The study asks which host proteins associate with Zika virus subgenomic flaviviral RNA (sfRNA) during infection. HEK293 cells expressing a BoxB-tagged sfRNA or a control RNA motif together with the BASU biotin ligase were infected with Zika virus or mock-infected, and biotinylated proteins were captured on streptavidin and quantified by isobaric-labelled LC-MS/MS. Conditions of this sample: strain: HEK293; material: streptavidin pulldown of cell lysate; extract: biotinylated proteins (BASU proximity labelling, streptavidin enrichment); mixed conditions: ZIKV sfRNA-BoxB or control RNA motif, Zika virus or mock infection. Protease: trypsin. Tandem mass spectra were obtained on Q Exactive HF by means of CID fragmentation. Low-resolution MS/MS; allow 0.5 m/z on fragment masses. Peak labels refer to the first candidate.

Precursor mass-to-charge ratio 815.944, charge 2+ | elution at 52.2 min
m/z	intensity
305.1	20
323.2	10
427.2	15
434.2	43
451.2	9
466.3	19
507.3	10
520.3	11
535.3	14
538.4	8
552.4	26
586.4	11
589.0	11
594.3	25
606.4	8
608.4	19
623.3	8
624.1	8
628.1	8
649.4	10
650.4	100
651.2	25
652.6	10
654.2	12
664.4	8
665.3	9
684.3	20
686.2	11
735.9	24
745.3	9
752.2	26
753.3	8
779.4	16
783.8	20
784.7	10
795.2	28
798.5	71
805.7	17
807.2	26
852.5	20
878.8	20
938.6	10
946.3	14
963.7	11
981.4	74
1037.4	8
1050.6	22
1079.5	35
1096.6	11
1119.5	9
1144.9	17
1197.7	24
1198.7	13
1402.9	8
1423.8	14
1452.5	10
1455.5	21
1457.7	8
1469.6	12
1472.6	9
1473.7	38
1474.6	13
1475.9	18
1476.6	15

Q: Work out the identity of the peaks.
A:
- 434.2: b1
- 507.3: a2
- 535.3: b2
- 552.4: y2
- 649.4: y3-NH3
- 650.4: b3
- 651.2: b3 iso1
- 779.4: b4
- 852.5: y5
- 981.4: y6
- 1079.5: b7
- 1096.6: y7
- 1197.7: y8
- 1198.7: y8 iso1

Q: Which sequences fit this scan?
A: {"[TMTpro]-ETDEVSNTK[TMTpro]": "confident"}

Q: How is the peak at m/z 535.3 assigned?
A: Peak m/z 535.3 -> b2: the first 2 residues (ET), charge 1+.